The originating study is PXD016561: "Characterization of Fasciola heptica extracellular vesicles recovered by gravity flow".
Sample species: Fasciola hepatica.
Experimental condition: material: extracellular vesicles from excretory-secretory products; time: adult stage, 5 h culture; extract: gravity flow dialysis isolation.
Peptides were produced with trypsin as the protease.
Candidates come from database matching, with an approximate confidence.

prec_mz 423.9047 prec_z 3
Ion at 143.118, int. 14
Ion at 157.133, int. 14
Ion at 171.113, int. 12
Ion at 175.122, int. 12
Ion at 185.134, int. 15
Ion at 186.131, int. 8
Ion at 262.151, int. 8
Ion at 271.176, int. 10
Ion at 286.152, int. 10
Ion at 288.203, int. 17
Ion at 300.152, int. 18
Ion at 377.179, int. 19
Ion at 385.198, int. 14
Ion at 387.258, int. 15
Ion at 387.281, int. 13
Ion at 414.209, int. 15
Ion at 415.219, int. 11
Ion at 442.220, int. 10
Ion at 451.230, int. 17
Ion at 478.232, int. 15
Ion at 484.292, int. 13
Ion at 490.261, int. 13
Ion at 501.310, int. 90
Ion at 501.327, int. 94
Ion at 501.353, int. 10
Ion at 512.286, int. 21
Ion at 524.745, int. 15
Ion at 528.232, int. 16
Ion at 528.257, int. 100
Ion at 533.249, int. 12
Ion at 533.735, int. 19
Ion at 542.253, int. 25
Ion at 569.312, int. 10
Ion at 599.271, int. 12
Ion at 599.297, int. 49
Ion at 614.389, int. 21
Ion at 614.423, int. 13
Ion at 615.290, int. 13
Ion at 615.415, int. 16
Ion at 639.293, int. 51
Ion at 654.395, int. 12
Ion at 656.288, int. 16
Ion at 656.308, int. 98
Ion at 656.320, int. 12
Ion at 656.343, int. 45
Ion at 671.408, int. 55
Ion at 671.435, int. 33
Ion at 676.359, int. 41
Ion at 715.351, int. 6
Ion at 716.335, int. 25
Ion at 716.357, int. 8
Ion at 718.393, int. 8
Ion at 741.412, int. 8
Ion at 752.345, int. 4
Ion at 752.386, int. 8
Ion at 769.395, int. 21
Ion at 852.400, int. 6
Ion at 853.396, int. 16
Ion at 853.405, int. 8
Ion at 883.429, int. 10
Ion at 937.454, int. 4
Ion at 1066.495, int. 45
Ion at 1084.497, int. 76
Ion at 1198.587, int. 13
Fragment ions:
ion	m/z
y1 +R	175.122
y2 +L	288.203
y4 +NV	501.310
y5 +L	614.389
y6 +G	671.408
b4	414.209
b5 +N	528.257
b6 +A	599.297
b6++	300.152
b7 +G	656.308
b8 +L	769.395
b8++	385.198
b9 +N	883.429
b9++	442.220
y2-NH3	271.176
y4-NH3	484.292
y6-NH3	654.395
b7-NH3	639.293
int GL-CO	143.118
int GL	171.113
Top hit: RAGENAGLNVLR
Est. probability: 99%
Close rivals: none found
Mods: none; Elemental formula: C52H92N20O17; Monoisotopic mass: 1268.6949 Da; Share of listed intensity explained: 44%; Cleavages seen: 8 of 11; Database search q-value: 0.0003; Protein's organism: Fasciola hepatica; Measured neutral mass: 1268.692 Da; Order taken from the database: R1-E4